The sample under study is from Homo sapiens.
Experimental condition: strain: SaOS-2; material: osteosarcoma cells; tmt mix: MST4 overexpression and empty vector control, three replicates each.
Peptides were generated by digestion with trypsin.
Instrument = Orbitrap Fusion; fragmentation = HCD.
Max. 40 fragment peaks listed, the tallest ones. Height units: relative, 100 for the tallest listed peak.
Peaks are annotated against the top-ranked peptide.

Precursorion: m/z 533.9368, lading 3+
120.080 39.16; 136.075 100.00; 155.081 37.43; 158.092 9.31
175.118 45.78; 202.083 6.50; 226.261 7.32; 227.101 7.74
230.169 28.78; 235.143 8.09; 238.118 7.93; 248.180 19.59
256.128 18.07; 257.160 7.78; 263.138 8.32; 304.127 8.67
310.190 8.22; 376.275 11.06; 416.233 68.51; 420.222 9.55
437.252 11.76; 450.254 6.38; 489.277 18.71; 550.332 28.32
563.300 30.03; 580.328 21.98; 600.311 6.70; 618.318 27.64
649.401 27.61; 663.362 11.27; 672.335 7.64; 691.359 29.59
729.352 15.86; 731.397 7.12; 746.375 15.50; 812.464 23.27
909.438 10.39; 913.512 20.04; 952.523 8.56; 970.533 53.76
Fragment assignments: 175.118 is y1 +R, 489.277 is y4 +SNL, 618.318 is y5 +E, 746.375 is y6 +Q, 909.438 is y7 +Y, 416.233 is b2 +[+229.1629]-AD, 563.300 is b3 +F, 691.359 is b4 +Q, 158.092 is y1-NH3, 600.311 is y5-H2O, 729.352 is y6-NH3, 663.362 is a4, 202.083 is int(SN), 120.080 is immonium F, 136.075 is immonium Y, 230.169 is cleaved tag
Putative peptide: [+229.1629]-ADFQYQESNLR
Match confidence: 99%
Molecular formula: C67[13C]4H107N18[15N]O23; Intensity explained: 55%; Bonds covered: 7 of 10; Source protein: Protein FAM76B (FAM76B, Q5HYJ3); Position in protein: 282-292; Organism: Homo sapiens; Precursor neutral mass: 1598.789 Da; Stretches of unproven order: A1-D2, S8-L10